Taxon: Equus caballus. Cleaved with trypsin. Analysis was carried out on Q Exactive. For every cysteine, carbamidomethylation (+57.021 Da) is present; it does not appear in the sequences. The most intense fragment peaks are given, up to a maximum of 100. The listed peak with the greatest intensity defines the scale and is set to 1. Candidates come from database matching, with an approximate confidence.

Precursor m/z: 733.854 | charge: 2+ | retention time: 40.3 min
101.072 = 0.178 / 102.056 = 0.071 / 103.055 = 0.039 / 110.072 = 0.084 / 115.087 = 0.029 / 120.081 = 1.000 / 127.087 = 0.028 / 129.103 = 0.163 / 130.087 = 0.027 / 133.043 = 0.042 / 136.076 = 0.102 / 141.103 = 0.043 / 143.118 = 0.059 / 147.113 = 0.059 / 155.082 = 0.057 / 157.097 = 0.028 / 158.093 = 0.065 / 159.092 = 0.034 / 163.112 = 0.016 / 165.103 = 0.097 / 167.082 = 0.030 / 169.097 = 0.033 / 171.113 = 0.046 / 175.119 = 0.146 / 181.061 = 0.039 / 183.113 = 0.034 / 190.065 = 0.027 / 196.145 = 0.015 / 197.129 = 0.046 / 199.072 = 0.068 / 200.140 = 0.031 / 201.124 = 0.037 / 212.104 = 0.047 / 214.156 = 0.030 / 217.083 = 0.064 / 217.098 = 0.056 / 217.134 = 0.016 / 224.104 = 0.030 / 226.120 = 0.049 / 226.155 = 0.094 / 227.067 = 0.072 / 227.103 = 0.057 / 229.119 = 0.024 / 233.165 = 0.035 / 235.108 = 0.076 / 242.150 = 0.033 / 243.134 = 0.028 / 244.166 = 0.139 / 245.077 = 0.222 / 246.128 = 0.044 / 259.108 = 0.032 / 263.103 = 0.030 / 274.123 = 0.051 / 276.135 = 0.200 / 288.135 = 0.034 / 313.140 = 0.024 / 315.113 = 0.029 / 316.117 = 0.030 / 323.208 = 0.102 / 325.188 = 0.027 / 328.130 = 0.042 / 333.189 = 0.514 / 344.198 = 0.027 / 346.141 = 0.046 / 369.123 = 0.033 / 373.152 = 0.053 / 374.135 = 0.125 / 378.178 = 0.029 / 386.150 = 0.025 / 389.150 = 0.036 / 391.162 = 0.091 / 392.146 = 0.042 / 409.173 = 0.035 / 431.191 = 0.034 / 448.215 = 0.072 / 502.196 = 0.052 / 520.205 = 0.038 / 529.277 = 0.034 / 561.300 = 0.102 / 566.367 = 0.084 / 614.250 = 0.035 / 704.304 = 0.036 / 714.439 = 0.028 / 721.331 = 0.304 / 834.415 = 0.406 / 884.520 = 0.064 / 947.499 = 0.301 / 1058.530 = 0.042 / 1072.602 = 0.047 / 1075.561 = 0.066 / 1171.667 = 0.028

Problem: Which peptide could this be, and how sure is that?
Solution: EDFQLLCLDGTR
P(correct): 99%

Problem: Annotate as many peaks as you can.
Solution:
ion	m/z
imm(Q)	101.072
a1	102.056
imm(F)	120.081
imm(C(cam))	133.043
y1-NH3	158.093
y1	175.119
int(LD-CO)	201.124
int(QL-CO)	214.156
a2	217.083
b2-H2O	227.067
int(LD)	229.119
int(DF-CO)	235.108
int(QL)	242.150
b2	245.077
int(LC-CO)	246.128
int(DF)	263.103
int(LC)	274.123
int(FQ)	276.135
y3	333.189
b3-H2O	374.135
int(CLD)	389.150
int(DFQ)	391.162
b3	392.146
y4-NH3	431.191
y4	448.215
b4-H2O	502.196
b4	520.205
y9-H2O^2	529.277
y5	561.300
y6-NH3	704.304
y6	721.331
y7	834.415
y8	947.499
y9-NH3	1058.530
y9	1075.561

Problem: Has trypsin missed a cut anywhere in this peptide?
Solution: Zero.

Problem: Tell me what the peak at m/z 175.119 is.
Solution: What appears at m/z 175.119 is y1, namely the last residue (R), charge 1+.

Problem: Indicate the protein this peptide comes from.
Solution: Transferrin (TF, F6PKE1), residues 535 to 546.

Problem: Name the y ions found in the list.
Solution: y1, y3, y4, y5, y6, y7, y8 and y9.